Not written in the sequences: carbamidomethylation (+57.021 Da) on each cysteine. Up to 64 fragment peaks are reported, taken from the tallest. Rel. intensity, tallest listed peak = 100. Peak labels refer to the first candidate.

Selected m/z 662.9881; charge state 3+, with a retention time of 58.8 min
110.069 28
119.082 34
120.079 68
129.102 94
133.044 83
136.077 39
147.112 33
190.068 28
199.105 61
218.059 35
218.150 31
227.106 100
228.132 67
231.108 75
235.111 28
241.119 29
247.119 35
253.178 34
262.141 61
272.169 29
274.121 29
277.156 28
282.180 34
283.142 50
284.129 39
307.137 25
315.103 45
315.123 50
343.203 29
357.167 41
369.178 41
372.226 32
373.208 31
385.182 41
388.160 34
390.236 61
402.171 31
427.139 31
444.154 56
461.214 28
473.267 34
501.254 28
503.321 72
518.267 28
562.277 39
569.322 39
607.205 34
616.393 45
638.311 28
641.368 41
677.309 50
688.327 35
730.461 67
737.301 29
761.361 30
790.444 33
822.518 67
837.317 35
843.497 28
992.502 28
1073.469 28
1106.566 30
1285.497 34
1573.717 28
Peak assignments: 120.079 (immonium F) | 129.102 (y(1)-H2O) | 133.044 (a(1)) | 136.077 (immonium Y) | 147.112 (y(1)) | 190.068 (a(2)) | 218.059 (b(2)) | 262.141 (y(2)) | 372.226 (y(3)-H2O) | 373.208 (y(3)-NH3) | 390.236 (y(3)) | 444.154 (b(4)) | 503.321 (y(4)) | 616.393 (y(5)) | 837.317 (b(7)-H2O)
Best candidate: CGPEYFTECLNLIKDK
Confidence: 90%
Mods: only the fixed ones; Error: +9.9 ppm; Observed mass: 1985.942 Da; Order taken from the database: C1-G2, P3-E4, Y5-N11

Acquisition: In terms of species, the sample is from Mus musculus. Conditions of this sample: material: testis; genotype: PRSS37-EGFP knock-in heterozygous; extract: anti-GFP immunoprecipitation. Enzyme used for proteolysis: trypsin. Data acquired on TripleTOF 5600.